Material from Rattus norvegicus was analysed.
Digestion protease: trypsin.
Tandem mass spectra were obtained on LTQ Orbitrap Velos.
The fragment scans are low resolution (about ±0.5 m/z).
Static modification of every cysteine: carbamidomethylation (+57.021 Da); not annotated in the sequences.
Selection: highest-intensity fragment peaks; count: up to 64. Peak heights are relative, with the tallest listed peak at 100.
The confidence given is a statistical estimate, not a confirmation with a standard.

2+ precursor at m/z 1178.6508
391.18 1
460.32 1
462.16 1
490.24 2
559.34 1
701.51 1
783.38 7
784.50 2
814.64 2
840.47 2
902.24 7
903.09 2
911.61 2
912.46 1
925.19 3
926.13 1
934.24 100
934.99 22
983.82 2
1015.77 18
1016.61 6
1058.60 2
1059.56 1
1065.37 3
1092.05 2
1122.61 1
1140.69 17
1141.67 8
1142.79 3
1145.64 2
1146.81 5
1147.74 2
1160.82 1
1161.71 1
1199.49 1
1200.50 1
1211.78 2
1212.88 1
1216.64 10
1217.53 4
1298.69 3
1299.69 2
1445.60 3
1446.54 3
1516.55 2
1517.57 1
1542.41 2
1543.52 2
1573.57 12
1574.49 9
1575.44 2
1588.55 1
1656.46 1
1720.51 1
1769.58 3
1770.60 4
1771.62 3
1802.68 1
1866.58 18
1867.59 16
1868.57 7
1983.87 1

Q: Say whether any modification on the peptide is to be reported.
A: Yes, record oxidation on M10.

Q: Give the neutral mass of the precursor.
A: A neutral mass of 2355.287 Da follows from (m/z − 1.00728) × 2.

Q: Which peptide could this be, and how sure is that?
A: VQVYPPVGAM[+15.9949]SAPTQLQLSLLK, 0.99

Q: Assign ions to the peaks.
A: 490.24 [b4] | 783.38 [b7] | 784.50 [b7 13C] | 934.24 [y18^2+] | 1015.77 [y19^2+] | 1058.60 [b10] | 1059.56 [b10 13C] | 1065.37 [y20^2+] | 1140.69 [y10] | 1141.67 [y10 13C] | 1216.64 [b12] | 1217.53 [b12 13C] | 1298.69 [y12] | 1299.69 [y12 13C] | 1445.60 [y13] | 1446.54 [y13 13C] | 1516.55 [y14] | 1517.57 [y14 13C] | 1573.57 [y15] | 1574.49 [y15 13C] | 1866.58 [y18] | 1867.59 [y18 13C] | 1983.87 [b19]

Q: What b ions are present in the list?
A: b4, b7, b10, b12 and b19.

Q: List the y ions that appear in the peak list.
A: y10, y12, y13, y14, y15, y18, y19 and y20.